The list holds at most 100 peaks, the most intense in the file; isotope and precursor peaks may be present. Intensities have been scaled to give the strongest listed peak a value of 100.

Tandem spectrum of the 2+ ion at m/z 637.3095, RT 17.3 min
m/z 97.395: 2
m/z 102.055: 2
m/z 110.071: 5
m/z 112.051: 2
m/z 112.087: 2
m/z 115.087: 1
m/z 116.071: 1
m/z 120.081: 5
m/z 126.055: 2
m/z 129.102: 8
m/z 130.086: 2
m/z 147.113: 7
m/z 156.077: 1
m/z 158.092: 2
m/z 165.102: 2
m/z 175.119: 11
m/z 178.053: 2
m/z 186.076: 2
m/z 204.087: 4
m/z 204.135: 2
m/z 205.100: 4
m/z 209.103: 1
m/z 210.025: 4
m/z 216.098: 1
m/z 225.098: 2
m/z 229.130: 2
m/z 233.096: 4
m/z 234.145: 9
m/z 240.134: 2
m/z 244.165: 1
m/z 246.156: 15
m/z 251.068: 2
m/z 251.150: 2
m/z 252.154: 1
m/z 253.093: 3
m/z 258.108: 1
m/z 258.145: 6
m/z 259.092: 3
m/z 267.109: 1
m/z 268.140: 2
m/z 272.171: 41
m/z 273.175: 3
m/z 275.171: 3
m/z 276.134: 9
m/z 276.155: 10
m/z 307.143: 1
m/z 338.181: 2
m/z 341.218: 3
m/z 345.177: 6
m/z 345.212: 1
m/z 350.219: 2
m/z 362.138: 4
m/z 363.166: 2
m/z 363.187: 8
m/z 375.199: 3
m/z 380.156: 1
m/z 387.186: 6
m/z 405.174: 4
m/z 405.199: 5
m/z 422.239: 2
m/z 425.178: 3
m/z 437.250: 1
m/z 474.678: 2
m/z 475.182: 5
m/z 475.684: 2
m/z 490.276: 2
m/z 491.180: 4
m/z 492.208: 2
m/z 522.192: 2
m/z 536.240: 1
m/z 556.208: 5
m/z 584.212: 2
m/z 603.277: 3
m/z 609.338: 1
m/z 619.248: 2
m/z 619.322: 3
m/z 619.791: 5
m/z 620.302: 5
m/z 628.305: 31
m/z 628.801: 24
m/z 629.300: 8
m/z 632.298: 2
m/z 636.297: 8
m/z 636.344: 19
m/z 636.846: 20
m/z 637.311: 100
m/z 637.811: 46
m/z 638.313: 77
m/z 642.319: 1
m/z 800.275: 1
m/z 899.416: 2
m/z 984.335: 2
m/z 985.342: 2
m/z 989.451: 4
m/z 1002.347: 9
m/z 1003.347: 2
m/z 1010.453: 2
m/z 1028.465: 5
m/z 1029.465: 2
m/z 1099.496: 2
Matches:
1. QREVEQEEAR (prob. 0.99)
Formula: C50H84N18O21
Theoretical neutral mass: 1272.6058 Da
Intensity explained: 40%
Bond coverage: 5 of 9
Protein match: G domain-containing protein (PLOB_00006054, A0ABN8QH32)
Location: 67-76
Organism: Porites lobata
Residues the ladder does not order: Q1-R2, E3-E5, Q6-E7
Fragment matches: 175.119 y1, 246.156 y2, 375.199 y3, 632.298 y5, 989.451 y8, 642.319 b5, 899.416 b7, 1028.465 b8, 1099.496 b9, 158.092 y1-NH3, 229.130 y2-NH3, 268.140 b2-NH3, 1010.453 b8-H2O, 628.305 precursor-H2O 2+, 637.311 precursor 2+, 102.055 Imm-E, 112.087 Imm-R-NH3, 628.801 precursor-H2O 2+ iso1, 629.300 precursor-H2O 2+ iso2, 637.811 precursor 2+ iso1, 1029.465 b8 iso1

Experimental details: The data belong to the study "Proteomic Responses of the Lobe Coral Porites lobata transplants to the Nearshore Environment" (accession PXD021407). Source species: Porites lobata. Sample details: material: coral fragment; extract: host S9 post-mitochondrial protein fraction, tryptic digest. Proteins were proteolysed with trypsin. The instrument in this experiment was Q Exactive; ions were fragmented by HCD.